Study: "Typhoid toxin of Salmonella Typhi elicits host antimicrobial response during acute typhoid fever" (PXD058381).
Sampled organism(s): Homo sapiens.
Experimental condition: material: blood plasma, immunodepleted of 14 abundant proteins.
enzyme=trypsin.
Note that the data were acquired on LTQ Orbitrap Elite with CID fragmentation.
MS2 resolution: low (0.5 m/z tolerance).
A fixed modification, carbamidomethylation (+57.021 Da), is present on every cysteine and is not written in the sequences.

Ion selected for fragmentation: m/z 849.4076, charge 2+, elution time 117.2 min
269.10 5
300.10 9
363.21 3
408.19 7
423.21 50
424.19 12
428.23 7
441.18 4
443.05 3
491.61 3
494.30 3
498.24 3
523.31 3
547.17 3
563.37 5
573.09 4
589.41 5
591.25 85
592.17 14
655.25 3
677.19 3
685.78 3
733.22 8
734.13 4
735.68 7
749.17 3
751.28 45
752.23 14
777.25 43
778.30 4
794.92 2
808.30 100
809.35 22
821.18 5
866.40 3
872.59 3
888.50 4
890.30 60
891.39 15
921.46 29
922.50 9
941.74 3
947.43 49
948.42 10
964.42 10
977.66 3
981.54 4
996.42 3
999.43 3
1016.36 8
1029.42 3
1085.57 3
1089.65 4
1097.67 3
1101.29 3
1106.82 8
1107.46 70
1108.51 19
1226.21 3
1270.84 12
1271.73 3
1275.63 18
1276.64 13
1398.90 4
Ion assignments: 269.10 -> y2+; 423.21 -> y4+; 494.30 -> y5+; 751.28 -> y7+; 808.30 -> y8+; 921.46 -> y9+; 1107.46 -> y10+; 300.10 -> b3+; 428.23 -> b4+; 777.25 -> b6+; 890.30 -> b7+; 947.43 -> b8+; 1275.63 -> b11+; 563.37 -> a5+; 591.25 -> y6+ or b5+; 424.19 -> y4+ isotope; 752.23 -> y7+ isotope; 778.30 -> b6+ isotope; 809.35 -> y8+ isotope; 891.39 -> b7+ isotope; 922.50 -> y9+ isotope; 948.42 -> b8+ isotope; 1108.51 -> y10+ isotope; 1276.64 -> b11+ isotope
Peptide: [+27.9949]-SIAQYWLGCPAPGHL
Confidence in the match: 0.90
Formula: C78H112N20O21S; Mass error: -1.5 ppm; Share of listed intensity explained: 80%; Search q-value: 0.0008; Protein match: Vitronectin (VTN, P04004); Protein positions: 464-478; Neutral mass: 1696.801 Da; Order not shown by the fragments: S1-A3, C9-P10, P12-G13, H14-L15